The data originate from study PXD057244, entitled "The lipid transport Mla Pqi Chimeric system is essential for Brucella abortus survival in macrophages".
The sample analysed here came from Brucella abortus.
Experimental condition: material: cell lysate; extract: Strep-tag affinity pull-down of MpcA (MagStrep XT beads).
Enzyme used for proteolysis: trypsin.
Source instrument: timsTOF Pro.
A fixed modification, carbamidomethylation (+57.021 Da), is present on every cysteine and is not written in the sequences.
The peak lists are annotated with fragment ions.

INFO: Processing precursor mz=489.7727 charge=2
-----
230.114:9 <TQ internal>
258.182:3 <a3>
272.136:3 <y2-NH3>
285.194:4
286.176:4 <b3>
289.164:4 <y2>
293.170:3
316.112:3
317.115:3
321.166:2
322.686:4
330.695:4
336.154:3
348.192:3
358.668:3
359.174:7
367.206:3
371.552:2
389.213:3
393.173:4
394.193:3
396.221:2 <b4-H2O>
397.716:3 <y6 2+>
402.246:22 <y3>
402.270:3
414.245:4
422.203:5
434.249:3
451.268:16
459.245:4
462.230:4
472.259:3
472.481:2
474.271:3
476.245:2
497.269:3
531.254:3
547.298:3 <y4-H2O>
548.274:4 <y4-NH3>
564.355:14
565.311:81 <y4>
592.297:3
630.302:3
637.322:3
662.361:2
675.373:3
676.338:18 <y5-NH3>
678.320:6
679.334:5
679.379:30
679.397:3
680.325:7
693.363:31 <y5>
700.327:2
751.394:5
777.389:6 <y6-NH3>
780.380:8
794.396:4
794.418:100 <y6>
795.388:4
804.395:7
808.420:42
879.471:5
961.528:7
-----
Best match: AITQYLNR
How sure: very strong
Elemental formula: C43H71N13O13; Calculated monoisotopic mass: 977.5294 Da; Precursor error: +1.4 ppm; Intensity explained: 52%; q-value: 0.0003; Source protein: Glutathione S-transferase family protein (BruAb1_0721, Q57E38); Position in protein: 66-73; Species: Brucella abortus; Neutral mass: 977.531 Da
Probably mixed in: TAEDILYR (2+), giving y3 451.27, y4 564.36, y5 679.38, y6 808.42